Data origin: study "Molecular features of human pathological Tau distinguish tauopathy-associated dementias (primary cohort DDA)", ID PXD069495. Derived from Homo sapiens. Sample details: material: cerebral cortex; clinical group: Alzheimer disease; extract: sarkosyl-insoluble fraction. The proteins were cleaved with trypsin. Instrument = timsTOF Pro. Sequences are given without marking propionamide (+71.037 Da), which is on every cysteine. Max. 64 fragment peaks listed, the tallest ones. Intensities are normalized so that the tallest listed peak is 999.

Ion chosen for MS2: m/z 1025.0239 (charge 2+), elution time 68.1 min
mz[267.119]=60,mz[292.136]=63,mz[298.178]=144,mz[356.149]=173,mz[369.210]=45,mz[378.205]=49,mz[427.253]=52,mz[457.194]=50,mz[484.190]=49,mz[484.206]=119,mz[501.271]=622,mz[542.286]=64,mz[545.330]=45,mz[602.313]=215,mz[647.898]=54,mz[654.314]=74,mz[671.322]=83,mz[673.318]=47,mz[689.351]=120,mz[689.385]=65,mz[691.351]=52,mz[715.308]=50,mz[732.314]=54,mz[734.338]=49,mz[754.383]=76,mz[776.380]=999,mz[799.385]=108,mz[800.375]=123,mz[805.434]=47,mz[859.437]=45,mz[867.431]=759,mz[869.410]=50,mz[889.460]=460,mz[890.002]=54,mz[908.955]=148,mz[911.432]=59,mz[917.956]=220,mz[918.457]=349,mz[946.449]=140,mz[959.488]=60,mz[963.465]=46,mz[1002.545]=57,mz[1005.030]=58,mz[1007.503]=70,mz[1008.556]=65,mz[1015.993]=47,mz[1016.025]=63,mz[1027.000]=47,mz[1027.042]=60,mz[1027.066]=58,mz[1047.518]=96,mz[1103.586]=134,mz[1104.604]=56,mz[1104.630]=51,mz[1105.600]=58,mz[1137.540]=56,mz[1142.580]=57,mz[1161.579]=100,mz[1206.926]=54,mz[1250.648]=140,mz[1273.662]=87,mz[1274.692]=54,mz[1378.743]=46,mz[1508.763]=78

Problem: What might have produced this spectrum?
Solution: ITTPEEQFTLISSTPQEK
Chance of being right: 0.99
Other candidates: nothing close

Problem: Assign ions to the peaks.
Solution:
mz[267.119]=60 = unknown,mz[292.136]=63 = unknown,mz[298.178]=144 = b3-H2O,mz[356.149]=173 = unknown,mz[369.210]=45 = unknown,mz[378.205]=49 = unknown,mz[427.253]=52 = unknown,mz[457.194]=50 = int(TPEE),mz[484.190]=49 = unknown,mz[484.206]=119 = int(PEEQ),mz[501.271]=622 = y4,mz[542.286]=64 = b5,mz[545.330]=45 = unknown,mz[602.313]=215 = y5,mz[647.898]=54 = unknown,mz[654.314]=74 = unknown,mz[671.322]=83 = b6,mz[673.318]=47 = unknown,mz[689.351]=120 = y6,mz[689.385]=65 = unknown,mz[691.351]=52 = unknown,mz[715.308]=50 = unknown,mz[732.314]=54 = int(PEEQFT),mz[734.338]=49 = unknown,mz[754.383]=76 = y13 2+,mz[776.380]=999 = y7,mz[799.385]=108 = b7,mz[800.375]=123 = unknown,mz[805.434]=47 = unknown,mz[859.437]=45 = unknown,mz[867.431]=759 = y15 2+,mz[869.410]=50 = unknown,mz[889.460]=460 = y8,mz[890.002]=54 = unknown,mz[908.955]=148 = y16-H2O 2+,mz[911.432]=59 = unknown,mz[917.956]=220 = y16 2+,mz[918.457]=349 = a8,mz[946.449]=140 = b8,mz[959.488]=60 = y17-H2O 2+,mz[963.465]=46 = unknown,mz[1002.545]=57 = y9,mz[1005.030]=58 = unknown,mz[1007.503]=70 = unknown,mz[1008.556]=65 = unknown,mz[1015.993]=47 = unknown,mz[1016.025]=63 = prec-H2O 2+,mz[1027.000]=47 = unknown,mz[1027.042]=60 = unknown,mz[1027.066]=58 = unknown,mz[1047.518]=96 = unknown,mz[1103.586]=134 = y10,mz[1104.604]=56 = unknown,mz[1104.630]=51 = unknown,mz[1105.600]=58 = unknown,mz[1137.540]=56 = unknown,mz[1142.580]=57 = b10-H2O,mz[1161.579]=100 = unknown,mz[1206.926]=54 = unknown,mz[1250.648]=140 = y11,mz[1273.662]=87 = b11,mz[1274.692]=54 = unknown,mz[1378.743]=46 = y12,mz[1508.763]=78 = unknown